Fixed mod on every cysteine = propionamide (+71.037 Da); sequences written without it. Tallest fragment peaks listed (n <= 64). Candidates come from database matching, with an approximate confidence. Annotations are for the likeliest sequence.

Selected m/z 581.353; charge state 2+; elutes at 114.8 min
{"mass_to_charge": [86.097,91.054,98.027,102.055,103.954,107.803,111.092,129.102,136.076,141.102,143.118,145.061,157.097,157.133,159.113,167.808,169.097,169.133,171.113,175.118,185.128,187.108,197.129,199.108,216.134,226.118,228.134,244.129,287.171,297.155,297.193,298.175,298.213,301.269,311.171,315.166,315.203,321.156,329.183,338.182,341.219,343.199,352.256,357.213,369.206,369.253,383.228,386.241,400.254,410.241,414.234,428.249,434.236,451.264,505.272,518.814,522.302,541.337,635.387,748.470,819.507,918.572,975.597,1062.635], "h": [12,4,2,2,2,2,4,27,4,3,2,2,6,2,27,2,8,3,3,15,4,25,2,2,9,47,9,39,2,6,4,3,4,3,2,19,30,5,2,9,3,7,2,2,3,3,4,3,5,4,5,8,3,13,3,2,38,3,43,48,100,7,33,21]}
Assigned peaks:
y(1) +R	175.118
y(2) +Y	338.182
y(3) +L	451.264
y(4) +A	522.302
y(5) +L	635.387
y(6) +L	748.470
y(7) +A	819.507
y(8) +V	918.572
y(9) +G	975.597
y(10) +S	1062.635
b(2) +VS	187.108
b(3) +G	244.129
b(4) +V	343.199
b(5) +A	414.234
y(2)-NH3	321.156
y(3)-NH3	434.236
y(4)-NH3	505.272
b(2)-H2O	169.097
b(3)-H2O	226.118
a(2)	159.113
a(3)	216.134
a(4)	315.203
a(5)	386.241
internal GV-CO	129.102
internal VA-CO	143.118
internal SG	145.061
internal GV	157.097
internal AL-CO	157.133
internal VA	171.113
internal AL	185.128
internal GVA	228.134
internal ALL	298.213
internal SGVA	315.166
internal GVAL	341.219
imm(L/I)	86.097
imm(Y)	136.076
Proposed peptide: VSGVALLALYR 99%
Intensity explained: 88%
Bond coverage: 10 of 10
Measured neutral mass: 1160.691 Da
Residues whose order the peaks leave open: none

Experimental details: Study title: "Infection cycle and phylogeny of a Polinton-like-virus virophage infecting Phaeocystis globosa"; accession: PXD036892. Experimental condition: method: Q Exactive HF. Cleaved with trypsin. The spectra were recorded with HCD fragmentation.